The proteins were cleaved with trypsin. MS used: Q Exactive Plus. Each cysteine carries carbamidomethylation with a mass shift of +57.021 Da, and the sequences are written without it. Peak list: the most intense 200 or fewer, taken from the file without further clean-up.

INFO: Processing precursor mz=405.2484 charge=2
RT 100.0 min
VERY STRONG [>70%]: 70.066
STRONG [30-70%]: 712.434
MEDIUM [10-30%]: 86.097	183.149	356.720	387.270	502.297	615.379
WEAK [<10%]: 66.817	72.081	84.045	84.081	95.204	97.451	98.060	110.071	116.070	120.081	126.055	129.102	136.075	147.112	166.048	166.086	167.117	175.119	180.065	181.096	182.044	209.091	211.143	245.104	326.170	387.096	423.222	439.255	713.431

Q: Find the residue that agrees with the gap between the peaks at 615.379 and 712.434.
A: The observed gap, 97.055, agrees with the residue mass of proline (P), 97.053.

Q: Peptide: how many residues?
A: 7 amino acid residues.

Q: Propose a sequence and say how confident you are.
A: PPIDLVR
Estimated probability: 0.99

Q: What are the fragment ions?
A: immonium P (70.066), y6 (712.434), y4 (502.297), y5 (615.379), immonium L/I (86.097), internal PI-28 (183.149), y6^2 (356.720), y3 (387.270), y1 (175.119), immonium V (72.081), internal PID (326.170), internal PI (211.143), y6 M+1 (713.431), internal PIDL (439.255), b4 (423.222), a2 (167.117)

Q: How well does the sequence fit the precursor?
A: Theoretical m/z = 405.2476, thus error = +1.9 ppm.